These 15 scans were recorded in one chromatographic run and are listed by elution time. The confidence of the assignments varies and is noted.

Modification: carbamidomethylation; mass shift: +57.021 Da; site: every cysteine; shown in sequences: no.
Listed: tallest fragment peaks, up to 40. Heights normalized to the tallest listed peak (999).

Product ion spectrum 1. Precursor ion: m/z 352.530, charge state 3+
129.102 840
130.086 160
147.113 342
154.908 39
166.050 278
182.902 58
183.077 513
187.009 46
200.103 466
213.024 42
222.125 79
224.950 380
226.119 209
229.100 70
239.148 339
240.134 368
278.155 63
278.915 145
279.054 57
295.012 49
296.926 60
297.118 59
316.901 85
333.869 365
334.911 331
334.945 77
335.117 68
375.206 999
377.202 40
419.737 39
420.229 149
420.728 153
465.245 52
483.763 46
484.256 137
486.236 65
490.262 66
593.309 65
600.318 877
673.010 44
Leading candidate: AQQKPQPMK
Match probability: 0.90
PTMs: none
Peak identities:
147.113  y1 +K
278.155  y2 +M
375.206  y3 +P
600.318  y5 +PQ
200.103  b2 +AQ
129.102  y1-H2O
130.086  y1-NH3
486.236  y4-NH3
420.229  y7-NH3^2
484.256  y8-NH3^2
183.077  b2-NH3
226.119  int PQ
229.100  int PM
420.728  y7-NH3^2 isotope

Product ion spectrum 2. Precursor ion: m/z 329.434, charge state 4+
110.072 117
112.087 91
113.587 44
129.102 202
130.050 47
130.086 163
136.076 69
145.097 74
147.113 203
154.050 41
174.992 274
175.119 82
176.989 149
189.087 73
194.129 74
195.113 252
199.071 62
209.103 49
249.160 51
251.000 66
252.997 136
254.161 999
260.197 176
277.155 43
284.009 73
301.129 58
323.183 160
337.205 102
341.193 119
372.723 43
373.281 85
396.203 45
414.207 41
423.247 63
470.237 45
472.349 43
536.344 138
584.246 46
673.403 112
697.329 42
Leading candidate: RPSQ[Deamidated]TAHYILK
Match probability: 0.99
PTMs: deamidation on Q4
Peak identities:
147.113  y1 +K
260.197  y2 +L
373.281  y3 +I
536.344  y4 +Y
673.403  y5 +H
337.205  y5^2
372.723  y6^2 +A
423.247  y7^2 +T
254.161  b2 +RP
341.193  b3 +S
470.237  b4 +Q[Deamidated]
129.102  y1-H2O
130.086  y1-NH3
323.183  b3-H2O
209.103  int AH
249.160  int YI-CO
277.155  int YI
301.129  int HY
110.072  immonium H
112.087  immonium R-NH3
136.076  immonium Y

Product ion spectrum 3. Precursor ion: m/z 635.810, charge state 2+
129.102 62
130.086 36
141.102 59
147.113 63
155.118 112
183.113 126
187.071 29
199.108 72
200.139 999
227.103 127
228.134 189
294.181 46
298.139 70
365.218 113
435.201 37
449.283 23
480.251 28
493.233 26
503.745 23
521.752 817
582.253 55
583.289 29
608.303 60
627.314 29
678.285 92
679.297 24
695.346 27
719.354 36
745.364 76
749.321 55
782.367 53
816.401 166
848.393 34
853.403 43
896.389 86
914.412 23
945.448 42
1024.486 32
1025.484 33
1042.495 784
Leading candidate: NIPEAHQDAFK selected as M+1
Match probability: 0.85
Other contenders: anything else (prob. 0.15)
PTMs: none
Peak identities:
147.113  y1 +K
294.181  y2 +F
365.218  y3 +A
608.303  y5 +QD
745.364  y6 +H
816.401  y7 +A
945.448  y8 +E
1042.495  y9 +P
521.752  y9^2
228.134  b2 +NI
129.102  y1-H2O
130.086  y1-NH3
1024.486  y9-H2O
200.139  a2
187.071  int DA
199.108  int PE-CO
227.103  int PE
298.139  int PEA
435.201  int PEAH
678.285  int PEAHQD
1025.484  y9-H2O isotope

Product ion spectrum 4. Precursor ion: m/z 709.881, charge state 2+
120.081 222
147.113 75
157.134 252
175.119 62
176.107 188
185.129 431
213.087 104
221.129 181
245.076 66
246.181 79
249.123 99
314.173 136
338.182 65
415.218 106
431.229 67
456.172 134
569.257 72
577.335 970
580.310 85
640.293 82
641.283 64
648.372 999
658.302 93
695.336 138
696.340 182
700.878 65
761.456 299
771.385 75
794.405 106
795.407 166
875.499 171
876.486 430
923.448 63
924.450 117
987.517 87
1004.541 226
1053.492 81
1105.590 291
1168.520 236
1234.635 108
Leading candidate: LAETQN[Deamidated]IAPSFVK
Match probability: 0.80
Other contenders: LAETQ[Deamidated]NIAPSFVK (prob. 0.20)
The fragments leave the site open.
Peak identities, assuming the first:
147.113  y1 +K
246.181  y2 +V
577.335  y5 +PSF
648.372  y6 +A
761.456  y7 +I
876.486  y8 +N[Deamidated]
1004.541  y9 +Q
1105.590  y10 +T
1234.635  y11 +E
185.129  b2 +LA
314.173  b3 +E
415.218  b4 +T
658.302  b6 +QN[Deamidated]
771.385  b7 +I
987.517  y9-NH3
640.293  b6-H2O
641.283  b6-NH3
157.134  a2
700.878  parent-H2O^2
431.229  int PSFV
120.081  immonium F

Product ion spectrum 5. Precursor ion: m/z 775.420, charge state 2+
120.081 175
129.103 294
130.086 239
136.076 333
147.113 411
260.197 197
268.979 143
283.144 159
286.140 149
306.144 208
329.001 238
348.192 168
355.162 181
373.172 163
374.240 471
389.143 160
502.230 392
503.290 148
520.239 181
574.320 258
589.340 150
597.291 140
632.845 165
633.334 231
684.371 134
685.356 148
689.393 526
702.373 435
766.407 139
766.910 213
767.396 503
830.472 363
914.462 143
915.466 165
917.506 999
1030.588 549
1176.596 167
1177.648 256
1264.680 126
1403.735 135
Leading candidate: GDLSFLSKQAENIK
Match probability: 0.90
PTMs: none
Peak identities:
147.113  y1 +K
260.197  y2 +I
374.240  y3 +N
503.290  y4 +E
574.320  y5 +A
702.373  y6 +Q
830.472  y7 +K
917.506  y8 +S
1030.588  y9 +L
1177.648  y10 +F
589.340  y10^2
1264.680  y11 +S
632.845  y11^2
689.393  y12^2 +L
286.140  b3 +GDL
373.172  b4 +S
520.239  b5 +F
633.334  b6 +L
1176.596  b11
1403.735  b13 +NI
129.103  y1-H2O
130.086  y1-NH3
684.371  y6-H2O
685.356  y6-NH3
355.162  b4-H2O
502.230  b5-H2O
766.407  parent-H2O^2
766.910  parent-NH3^2
348.192  int LSF
120.081  immonium F

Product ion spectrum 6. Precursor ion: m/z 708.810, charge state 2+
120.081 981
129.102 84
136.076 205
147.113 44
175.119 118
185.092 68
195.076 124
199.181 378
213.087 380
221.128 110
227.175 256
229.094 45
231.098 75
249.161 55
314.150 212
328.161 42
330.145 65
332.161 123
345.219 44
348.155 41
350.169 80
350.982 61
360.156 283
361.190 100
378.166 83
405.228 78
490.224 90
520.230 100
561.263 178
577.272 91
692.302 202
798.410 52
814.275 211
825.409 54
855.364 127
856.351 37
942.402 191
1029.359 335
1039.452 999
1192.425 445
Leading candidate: [Acetyl]-STFPSYMAEGER
Match probability: 0.99
PTMs: acetylation on the N-terminus
Peak identities:
175.119  y1 +R
490.224  y4 +EGE
561.263  y5 +A
692.302  y6 +M
855.364  y7 +Y
942.402  y8 +S
1039.452  y9 +P
520.230  y9^2
231.098  b2 +[Acetyl]-ST
378.166  b3 +F
856.351  b7
213.087  b2-H2O
360.156  b3-H2O
350.169  a3
185.092  int PS
314.150  int FPS-H2O
330.145  int PSY-H2O
332.161  int FPS
348.155  int PSY
120.081  immonium F
136.076  immonium Y

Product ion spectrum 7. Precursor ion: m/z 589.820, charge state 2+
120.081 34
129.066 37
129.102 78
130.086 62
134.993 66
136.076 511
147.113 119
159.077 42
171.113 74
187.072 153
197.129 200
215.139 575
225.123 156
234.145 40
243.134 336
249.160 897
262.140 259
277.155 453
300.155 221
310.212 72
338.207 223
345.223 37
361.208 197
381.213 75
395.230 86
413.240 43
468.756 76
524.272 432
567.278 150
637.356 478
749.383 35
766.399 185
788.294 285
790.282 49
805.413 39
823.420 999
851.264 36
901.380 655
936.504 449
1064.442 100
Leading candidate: Q[Deamidated]LLGELYVDK
Match probability: 0.99
PTMs: deamidation on Q1
Peak identities:
147.113  y1 +K
262.140  y2 +D
361.208  y3 +V
524.272  y4 +Y
637.356  y5 +L
766.399  y6 +E
823.420  y7 +G
936.504  y8 +L
468.756  y8^2
243.134  b2 +Q[Deamidated]L
413.240  b4 +LG
129.102  y1-H2O
130.086  y1-NH3
805.413  y7-H2O
225.123  b2-H2O
338.207  b3-H2O
395.230  b4-H2O
215.139  a2
159.077  int GE-CO
171.113  int LG
187.072  int GE
249.160  int LY-CO
277.155  int LY
300.155  int LGE
136.076  immonium Y

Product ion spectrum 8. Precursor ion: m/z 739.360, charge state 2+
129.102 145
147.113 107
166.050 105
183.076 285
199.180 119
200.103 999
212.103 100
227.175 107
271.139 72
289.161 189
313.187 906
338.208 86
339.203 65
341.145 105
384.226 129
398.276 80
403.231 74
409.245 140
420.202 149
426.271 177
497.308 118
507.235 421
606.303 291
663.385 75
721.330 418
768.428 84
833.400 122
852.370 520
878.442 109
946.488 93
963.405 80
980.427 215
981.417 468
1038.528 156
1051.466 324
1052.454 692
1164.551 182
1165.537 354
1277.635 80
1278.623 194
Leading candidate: AQLLAQ[Deamidated]MDVSMGGR
Match probability: 0.99
PTMs: deamidation on Q6
Peak identities:
289.161  y3 +GGR
420.202  y4 +M
507.235  y5 +S
606.303  y6 +V
721.330  y7 +D
852.370  y8 +M
981.417  y9 +Q[Deamidated]
1052.454  y10 +A
1165.537  y11 +L
1278.623  y12 +L
200.103  b2 +AQ
313.187  b3 +L
426.271  b4 +L
497.308  b5 +A
963.405  y9-H2O
183.076  b2-NH3
409.245  b4-NH3
398.276  a4
199.180  int LL-CO
227.175  int LL

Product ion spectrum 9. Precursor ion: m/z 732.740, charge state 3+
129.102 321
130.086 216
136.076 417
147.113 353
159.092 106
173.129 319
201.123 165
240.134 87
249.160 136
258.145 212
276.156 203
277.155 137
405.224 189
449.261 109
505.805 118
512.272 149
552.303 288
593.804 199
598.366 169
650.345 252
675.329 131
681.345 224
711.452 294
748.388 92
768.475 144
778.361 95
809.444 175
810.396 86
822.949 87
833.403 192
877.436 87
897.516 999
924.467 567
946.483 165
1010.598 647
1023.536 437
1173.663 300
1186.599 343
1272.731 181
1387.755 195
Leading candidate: TVRQLLGELYVDKEYLEK
Match probability: 0.90
PTMs: none
Peak identities:
147.113  y1 +K
276.156  y2 +E
552.303  y4 +YL
681.345  y5 +E
809.444  y6 +K
405.224  y6^2
924.467  y7 +D
1023.536  y8 +V
512.272  y8^2
1186.599  y9 +Y
593.804  y9^2
650.345  y10^2 +L
201.123  b2 +TV
598.366  b5 +RQL
711.452  b6 +L
768.475  b7 +G
897.516  b8 +E
449.261  b8^2
1010.598  b9 +L
505.805  b9^2
1173.663  b10 +Y
1272.731  b11 +V
1387.755  b12 +D
822.949  b14^2 +KE
129.102  y1-H2O
130.086  y1-NH3
258.145  y2-H2O
173.129  a2
249.160  int LY-CO
277.155  int LY
136.076  immonium Y

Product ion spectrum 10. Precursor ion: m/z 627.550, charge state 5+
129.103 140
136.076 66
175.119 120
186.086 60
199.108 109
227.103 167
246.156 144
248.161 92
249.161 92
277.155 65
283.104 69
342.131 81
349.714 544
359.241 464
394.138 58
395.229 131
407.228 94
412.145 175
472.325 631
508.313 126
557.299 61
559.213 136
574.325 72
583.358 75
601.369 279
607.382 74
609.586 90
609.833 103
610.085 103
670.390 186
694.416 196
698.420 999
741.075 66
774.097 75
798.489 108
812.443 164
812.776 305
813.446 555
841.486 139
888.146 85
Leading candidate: GRTEILKWYLNKIKFDQSVDPEIIAR selected as M+1
Match probability: 0.85
Other contenders: anything else (prob. 0.15)
PTMs: none
Peak identities:
175.119  y1 +R
246.156  y2 +A
359.241  y3 +I
472.325  y4 +I
601.369  y5 +E
698.420  y6 +P
349.714  y6^2
813.446  y7 +D
407.228  y7^2
557.299  b5
670.390  b6 +L
798.489  b7 +K
741.075  b18^3
774.097  b19^3 +V
812.443  b20^3 +D
583.358  y5-H2O
199.108  int PE-CO
227.103  int PE
249.161  int YL-CO
277.155  int YL
342.131  int DPE
136.076  immonium Y
812.776  b20^3 isotope

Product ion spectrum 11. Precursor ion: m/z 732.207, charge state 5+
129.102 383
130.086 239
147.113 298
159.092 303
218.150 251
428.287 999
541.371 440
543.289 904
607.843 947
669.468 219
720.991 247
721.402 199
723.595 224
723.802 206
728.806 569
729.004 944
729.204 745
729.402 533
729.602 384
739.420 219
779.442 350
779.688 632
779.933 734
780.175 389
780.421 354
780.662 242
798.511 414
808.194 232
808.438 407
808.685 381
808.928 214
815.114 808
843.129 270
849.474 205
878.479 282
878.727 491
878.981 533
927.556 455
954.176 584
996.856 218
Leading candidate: SRALDNIGRVFARVGKFQQAIDTWEEKIPLAK
Match probability: 0.90
PTMs: none
Peak identities:
147.113  y1 +K
218.150  y2 +A
428.287  y4 +PL
541.371  y5 +I
669.468  y6 +K
798.511  y7 +E
927.556  y8 +E
607.843  y10^2 +TW
543.289  b5
815.114  b22^3
996.856  b26^3
129.102  y1-H2O
130.086  y1-NH3
728.806  parent-NH3^5
159.092  immonium W
729.004  parent-NH3^5 isotope
729.204  parent-NH3^5 2nd isotope
729.402  parent-NH3^5 3rd isotope

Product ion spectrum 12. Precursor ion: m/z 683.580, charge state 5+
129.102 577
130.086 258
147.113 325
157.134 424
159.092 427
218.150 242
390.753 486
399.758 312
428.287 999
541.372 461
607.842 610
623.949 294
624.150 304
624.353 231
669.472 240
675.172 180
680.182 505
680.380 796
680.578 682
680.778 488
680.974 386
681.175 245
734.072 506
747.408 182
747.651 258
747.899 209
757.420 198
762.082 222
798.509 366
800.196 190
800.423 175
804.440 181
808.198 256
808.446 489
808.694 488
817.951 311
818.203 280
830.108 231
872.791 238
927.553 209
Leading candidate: ALDNIGRVFARVGKFQQAIDTWEEKIPLAK
Match probability: 0.90
PTMs: none
Peak identities:
147.113  y1 +K
218.150  y2 +A
428.287  y4 +PL
541.372  y5 +I
669.472  y6 +K
798.509  y7 +E
399.758  y7^2
927.553  y8 +E
607.842  y10^2 +TW
757.420  y13^2 +AID
734.072  b20^3
872.791  b23^3 +TWE
129.102  y1-H2O
130.086  y1-NH3
390.753  y7-H2O^2
157.134  a2
159.092  immonium W

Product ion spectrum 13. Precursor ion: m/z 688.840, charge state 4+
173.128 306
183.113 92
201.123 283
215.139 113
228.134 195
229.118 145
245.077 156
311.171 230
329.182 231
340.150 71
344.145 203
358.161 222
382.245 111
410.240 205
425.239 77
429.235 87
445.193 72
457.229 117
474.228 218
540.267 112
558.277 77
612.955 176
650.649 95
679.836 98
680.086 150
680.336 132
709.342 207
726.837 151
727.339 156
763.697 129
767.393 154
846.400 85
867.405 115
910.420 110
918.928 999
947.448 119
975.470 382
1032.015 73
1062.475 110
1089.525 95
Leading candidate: GGLTVEDLIMTGINYLDTHSNFWR
Match probability: 0.90
PTMs: none
Peak identities:
709.342  y5
846.400  y6 +H
947.448  y7 +T
474.228  y7^2
1062.475  y8 +D
726.837  y11^2 +NYL
228.134  b3 +GGL
329.182  b4 +T
918.928  y15-H2O^2
975.470  y16-H2O^2
1032.015  y17-H2O^2
1089.525  y18-H2O^2
311.171  b4-H2O
410.240  b5-H2O
767.393  b8-H2O
173.128  int TV-CO
183.113  int TV-H2O
201.123  int TV
215.139  int LT
229.118  int VE
245.077  int ED
340.150  int EDL-H2O
344.145  int VED
358.161  int EDL
445.193  int TVED
457.229  int VEDL
727.339  y11^2 isotope

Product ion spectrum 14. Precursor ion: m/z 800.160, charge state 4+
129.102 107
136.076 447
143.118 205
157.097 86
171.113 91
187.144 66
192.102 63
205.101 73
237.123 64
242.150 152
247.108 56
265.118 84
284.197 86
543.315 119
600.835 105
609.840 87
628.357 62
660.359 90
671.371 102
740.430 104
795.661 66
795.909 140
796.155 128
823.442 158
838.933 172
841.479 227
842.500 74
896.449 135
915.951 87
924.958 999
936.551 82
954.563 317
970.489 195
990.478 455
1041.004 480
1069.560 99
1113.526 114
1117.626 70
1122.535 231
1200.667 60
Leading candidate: GILQKAETLYTMGDFEFALVFYHRGYK
Match probability: 0.99
PTMs: none
Peak identities:
660.359  y5
970.489  y7 +FY
1069.560  y8 +V
838.933  y13^2
896.449  y14^2 +D
924.958  y15^2 +G
990.478  y16^2 +M
1041.004  y17^2 +T
1122.535  y18^2 +Y
171.113  b2 +GI
284.197  b3 +L
740.430  b7
841.479  b8 +T
954.563  b9 +L
1117.626  b10 +Y
609.840  b11^2 +T
129.102  y1-H2O
915.951  y15-H2O^2
1113.526  y18-H2O^2
936.551  b9-H2O
1200.667  b11-H2O
600.835  b11-H2O^2
143.118  a2
795.661  parent-H2O^4
795.909  parent-NH3^4
237.123  int YT-CO
242.150  int LQ
247.108  int YT-H2O
265.118  int YT
136.076  immonium Y
796.155  parent-NH3^4 isotope

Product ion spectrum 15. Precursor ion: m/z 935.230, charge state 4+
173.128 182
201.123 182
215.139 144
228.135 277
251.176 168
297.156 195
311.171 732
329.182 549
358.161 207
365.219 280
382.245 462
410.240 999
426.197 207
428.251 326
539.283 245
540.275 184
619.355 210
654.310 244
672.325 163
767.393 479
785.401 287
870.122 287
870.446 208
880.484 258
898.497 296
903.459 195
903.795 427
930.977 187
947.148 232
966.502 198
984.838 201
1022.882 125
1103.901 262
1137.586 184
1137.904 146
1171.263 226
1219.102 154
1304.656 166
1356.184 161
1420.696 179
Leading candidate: GGLTVEDLIMTGINYLDTHSNFWRQQKPIYAR selected as M+1
Match probability: 0.75
Other contenders: GGLTVEDLIMTGIN[Deamidated]YLDTHSNFWRQQKPIYAR (prob. 0.10); anything else (prob. 0.15)
A deamidated peptide is hard to tell from a heavier isotope of the unmodified one.
Peak identities, assuming the first:
619.355  y5
966.502  y15^2
1219.102  y19^2
903.459  y22^3 +TGI
947.148  y23^3 +M
984.838  y24^3 +I
1103.901  y27^3 +EDL
228.135  b3 +GGL
329.182  b4 +T
428.251  b5 +V
672.325  b7 +ED
785.401  b8 +L
898.497  b9 +I
311.171  b4-H2O
410.240  b5-H2O
539.283  b6-H2O
654.310  b7-H2O
767.393  b8-H2O
880.484  b9-H2O
173.128  int TV-CO
201.123  int TV
215.139  int LT
358.161  int EDL
903.795  y22^3 isotope

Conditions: The origin of the sample is Homo sapiens. Protease for the digest: trypsin. Spectra were acquired by HCD fragmentation.